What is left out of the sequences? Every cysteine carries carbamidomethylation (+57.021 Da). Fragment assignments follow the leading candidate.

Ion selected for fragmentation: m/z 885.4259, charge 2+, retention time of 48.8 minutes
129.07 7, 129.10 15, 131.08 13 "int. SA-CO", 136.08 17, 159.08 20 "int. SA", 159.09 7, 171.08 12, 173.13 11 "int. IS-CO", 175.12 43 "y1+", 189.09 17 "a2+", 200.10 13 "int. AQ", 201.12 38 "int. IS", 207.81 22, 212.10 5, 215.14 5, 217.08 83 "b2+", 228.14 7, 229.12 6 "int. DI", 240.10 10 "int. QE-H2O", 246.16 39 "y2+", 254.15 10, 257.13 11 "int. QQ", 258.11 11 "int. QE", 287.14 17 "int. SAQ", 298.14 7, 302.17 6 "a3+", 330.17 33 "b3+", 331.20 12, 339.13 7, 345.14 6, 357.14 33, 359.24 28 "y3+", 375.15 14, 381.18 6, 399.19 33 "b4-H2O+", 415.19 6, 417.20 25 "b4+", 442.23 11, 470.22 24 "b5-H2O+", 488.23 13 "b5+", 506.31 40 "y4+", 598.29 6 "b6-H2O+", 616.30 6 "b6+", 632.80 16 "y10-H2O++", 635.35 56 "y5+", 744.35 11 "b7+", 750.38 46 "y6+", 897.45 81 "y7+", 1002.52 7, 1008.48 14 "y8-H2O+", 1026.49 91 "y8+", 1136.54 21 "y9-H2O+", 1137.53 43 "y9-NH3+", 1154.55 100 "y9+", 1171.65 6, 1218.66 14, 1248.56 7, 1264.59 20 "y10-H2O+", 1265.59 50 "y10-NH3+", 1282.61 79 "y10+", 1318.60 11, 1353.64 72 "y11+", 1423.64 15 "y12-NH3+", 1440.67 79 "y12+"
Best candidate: TDISAQQEFDEFLAR
Match probability: 99%
Modified residues: none
Calculated mass: 1768.8268 Da
Error: +5.9 ppm
Intensity explained: 84%
Bond coverage: 13 of 14
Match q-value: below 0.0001
Measured neutral mass: 1768.837 Da

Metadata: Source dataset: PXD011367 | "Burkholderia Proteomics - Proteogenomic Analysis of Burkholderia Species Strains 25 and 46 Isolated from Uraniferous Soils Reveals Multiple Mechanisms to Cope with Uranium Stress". Sample organism: Burkholderia sp. H5.7(2011). The sample: strain: SRS-46; genome: SAMN08567954; material: cells; treatment: untreated (no uranium); dose: 0 µM uranium; time: 1 day; medium: 4 M medium with 0.04% yeast extract. The protease used was trypsin. The instrument was Q Exactive.